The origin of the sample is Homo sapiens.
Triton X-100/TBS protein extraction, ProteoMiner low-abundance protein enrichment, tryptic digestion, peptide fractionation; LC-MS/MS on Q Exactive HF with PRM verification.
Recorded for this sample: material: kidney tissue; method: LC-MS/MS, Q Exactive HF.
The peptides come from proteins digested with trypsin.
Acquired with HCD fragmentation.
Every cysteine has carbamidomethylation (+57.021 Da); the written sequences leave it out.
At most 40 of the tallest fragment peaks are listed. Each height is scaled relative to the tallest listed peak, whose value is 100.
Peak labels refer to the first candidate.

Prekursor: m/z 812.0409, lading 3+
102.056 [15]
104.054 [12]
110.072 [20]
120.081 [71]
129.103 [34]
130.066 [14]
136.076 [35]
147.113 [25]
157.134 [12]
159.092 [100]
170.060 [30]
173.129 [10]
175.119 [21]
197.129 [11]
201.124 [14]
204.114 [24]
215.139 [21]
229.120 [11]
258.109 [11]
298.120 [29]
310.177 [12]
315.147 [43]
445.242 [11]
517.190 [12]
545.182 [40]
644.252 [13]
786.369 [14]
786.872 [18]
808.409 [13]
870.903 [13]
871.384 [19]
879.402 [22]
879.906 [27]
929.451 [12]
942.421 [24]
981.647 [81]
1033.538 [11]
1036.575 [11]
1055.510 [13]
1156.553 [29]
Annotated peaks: 175.12 is y1, 871.38 is y8, 942.42 is y9, 1055.51 is y10, 1156.55 is y11, 786.37 is y15 2+, 879.40 is y16 2+, 315.15 is b2, 870.90 is y16-NH3 2+, 298.12 is b2-NH3, 173.13 is internal VT-CO, 197.13 is internal TL-H2O, 201.12 is internal VT, 215.14 is internal TL, 258.11 is internal EAG, 102.06 is immonium E, 104.05 is immonium M, 110.07 is immonium H, 120.08 is immonium F, 159.09 is immonium W, 786.87 is y15 2+ iso1, 879.91 is y16 2+ iso1
Possible sequences:
  WQFDVWSNDVTLANHMEAGGR isolated at M+1 90%
Mods: none
Elemental formula: C107H153N31O33S
Monoisotopic mass: 2432.0968 Da
Protein match: Adenylate cyclase type 6 (ADCY6, O43306)
Species: Homo sapiens
Neutral mass: 2433.101 Da (M+1 peak)
Residues the ladder does not order: W1-Q2, F3-V5, S7-V10, N14-G20